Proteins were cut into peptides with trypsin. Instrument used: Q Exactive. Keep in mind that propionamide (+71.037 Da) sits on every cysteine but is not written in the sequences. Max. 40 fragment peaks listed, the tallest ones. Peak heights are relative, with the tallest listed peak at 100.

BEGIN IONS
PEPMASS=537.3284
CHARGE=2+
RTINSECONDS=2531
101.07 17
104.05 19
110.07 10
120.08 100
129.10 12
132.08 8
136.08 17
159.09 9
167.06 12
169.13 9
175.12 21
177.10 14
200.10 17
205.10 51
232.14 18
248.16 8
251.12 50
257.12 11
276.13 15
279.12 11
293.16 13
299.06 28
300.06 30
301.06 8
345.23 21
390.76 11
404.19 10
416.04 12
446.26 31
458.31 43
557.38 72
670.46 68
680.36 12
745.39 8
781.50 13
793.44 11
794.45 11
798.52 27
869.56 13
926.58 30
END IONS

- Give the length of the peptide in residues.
  10 residues in total.

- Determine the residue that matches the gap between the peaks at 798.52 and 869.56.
  The step is 71.04; alanine (A) has residue mass 71.04 and matches it.

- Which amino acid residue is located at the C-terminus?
  Arginine, symbol R.

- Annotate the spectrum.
    175.12 y1
  232.14 y2
  345.23 y3
  458.31 y4
  557.38 y5
  670.46 y6
  798.52 y7
  869.56 y8
  926.58 y9
  205.10 b2
  276.13 b3
  404.19 b4
  781.50 y7-NH3
  177.10 a2
  200.10 AQ internal
  257.12 GAQ internal
  101.07 imm Q
  120.08 imm F

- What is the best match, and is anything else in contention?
  FGAQLVLLGR
Match confidence: confident, 99%
Runners-up: nothing close

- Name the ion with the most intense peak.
  The ion imm F accounts for m/z 120.08: the immonium ion of phenylalanine.

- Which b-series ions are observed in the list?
  b2, b3 and b4.

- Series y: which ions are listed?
  y1, y2, y3, y4, y5, y6, y7, y8 and y9.